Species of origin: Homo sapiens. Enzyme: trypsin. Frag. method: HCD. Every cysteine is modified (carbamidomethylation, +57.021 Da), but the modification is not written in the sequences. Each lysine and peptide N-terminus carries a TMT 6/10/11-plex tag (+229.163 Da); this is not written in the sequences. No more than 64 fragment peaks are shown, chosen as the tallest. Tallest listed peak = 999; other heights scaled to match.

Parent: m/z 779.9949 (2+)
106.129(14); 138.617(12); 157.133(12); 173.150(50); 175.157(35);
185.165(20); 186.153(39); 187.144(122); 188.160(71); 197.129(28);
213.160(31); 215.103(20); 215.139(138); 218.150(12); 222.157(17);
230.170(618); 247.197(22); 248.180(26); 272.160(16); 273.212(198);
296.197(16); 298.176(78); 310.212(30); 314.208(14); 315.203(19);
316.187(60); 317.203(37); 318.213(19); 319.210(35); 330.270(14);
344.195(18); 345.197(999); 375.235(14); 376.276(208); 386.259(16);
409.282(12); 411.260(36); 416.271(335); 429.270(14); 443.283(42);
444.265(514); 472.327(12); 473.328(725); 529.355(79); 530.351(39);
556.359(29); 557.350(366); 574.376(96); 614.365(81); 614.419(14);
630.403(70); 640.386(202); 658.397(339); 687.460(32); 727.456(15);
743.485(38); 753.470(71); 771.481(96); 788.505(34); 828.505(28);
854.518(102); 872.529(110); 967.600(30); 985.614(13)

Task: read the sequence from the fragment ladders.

The uncharged mass of the precursor at m/z 779.9949 (2+) is 1557.975 Da.

y ions, from the C-terminus, starting at water plus a proton (19.018):
y1 376.276: +357.258 = K(+229.16)
y2 473.328: +97.052 = P
y3 574.376: +101.048 = T
y4 687.460: +113.084 = L/I
y5 788.505: +101.045 = T
Gap between the last y ion and the whole peptide (MH+): 770.48 = unidentified residues

b series from the N-terminal end, starting value H+ (1.007):
b1 345.197: +344.190 = D with the terminal +229.16
b2 444.265: +99.068 = V
b3 557.350: +113.085 = L/I
b4 658.397: +101.047 = T
b5 771.481: +113.084 = L/I
b6 872.529: +101.048 = T
b7 985.614: +113.085 = L/I
Subtract the last b ion from the whole peptide (MH+, less water): 555.36 = unidentified residues

Peptide: DVLTITLTPK | calculated mass: 1557.975 Da. The steps do not tell L from I, so the letters chosen there are not shown by the ladders.

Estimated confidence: confident, 99%
Peak annotations: y1 +K (376.276), y2 +P (473.328), y3 +T (574.376), y4 +L (687.460), y5 +T (788.505), b1 +D (345.197), b2 +V (444.265), b3 +L (557.350), b4 +T (658.397), b5 +I (771.481), b6 +T (872.529), b7 +L (985.614), b4-H2O (640.386), b5-H2O (753.470), b6-H2O (854.518), b7-H2O (967.600), a1 (317.203), a2 (416.271), a3 (529.355), a4 (630.403), a5 (743.485), internal-VL-CO (185.165), internal-LT-CO (187.144), internal-LT-H2O (197.129), internal-VL (213.160), internal-LT (215.139), internal-VLT-H2O (296.197), internal-TIT-H2O (298.176), internal-VLT (314.208), internal-TIT (316.187), internal-LTIT (429.270), whole tag (230.170)